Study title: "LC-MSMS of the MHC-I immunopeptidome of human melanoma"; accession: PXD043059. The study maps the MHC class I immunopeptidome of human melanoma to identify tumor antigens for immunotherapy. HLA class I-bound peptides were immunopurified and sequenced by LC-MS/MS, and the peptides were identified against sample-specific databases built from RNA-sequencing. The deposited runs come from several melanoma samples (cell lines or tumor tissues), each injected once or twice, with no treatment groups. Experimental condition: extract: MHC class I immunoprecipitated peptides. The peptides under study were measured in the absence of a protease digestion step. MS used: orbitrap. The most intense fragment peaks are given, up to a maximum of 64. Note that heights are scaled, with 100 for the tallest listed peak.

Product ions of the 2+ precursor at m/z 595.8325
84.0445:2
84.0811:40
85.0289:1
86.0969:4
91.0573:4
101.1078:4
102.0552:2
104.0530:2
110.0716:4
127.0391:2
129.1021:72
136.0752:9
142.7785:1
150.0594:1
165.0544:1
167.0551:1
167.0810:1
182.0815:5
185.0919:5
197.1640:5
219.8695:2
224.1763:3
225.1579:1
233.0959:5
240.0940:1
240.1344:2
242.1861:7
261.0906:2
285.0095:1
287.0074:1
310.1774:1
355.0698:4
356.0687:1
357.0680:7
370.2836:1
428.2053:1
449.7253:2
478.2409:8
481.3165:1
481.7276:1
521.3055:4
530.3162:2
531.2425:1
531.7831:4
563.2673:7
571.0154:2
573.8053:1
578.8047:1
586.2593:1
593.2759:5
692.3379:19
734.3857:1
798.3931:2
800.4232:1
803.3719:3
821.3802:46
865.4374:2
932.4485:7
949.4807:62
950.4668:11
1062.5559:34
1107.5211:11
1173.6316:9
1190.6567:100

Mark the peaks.
ion	m/z
y1 +M	150.0594
y4 +RTA	478.2409
y5 +D	593.2759
y6 +V	692.3379
y7 +E	821.3802
y8 +K	949.4807
y9 +L	1062.5559
y9++	531.7831
b2 +KL	242.1861
b3 +K	370.2836
b9++	521.3055
y7-H2O	803.3719
y8-NH3	932.4485
b2-H2O	224.1763
b2-NH3	225.1579
b4-H2O	481.3165
a1	101.1078
p	1190.6567
E-H2O immonium	84.0445
K-NH3 immonium	84.0811
L/I immonium	86.0969
E immonium	102.0552
M immonium	104.0530

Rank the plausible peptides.
KLKEVDRTAM (prob. 99%)

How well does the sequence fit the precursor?
The theoretical m/z is 595.8317, which gives an error of +1.3 ppm.

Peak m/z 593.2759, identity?
m/z 593.2759: y5, the last 5 residues (DRTAM), charge 1+.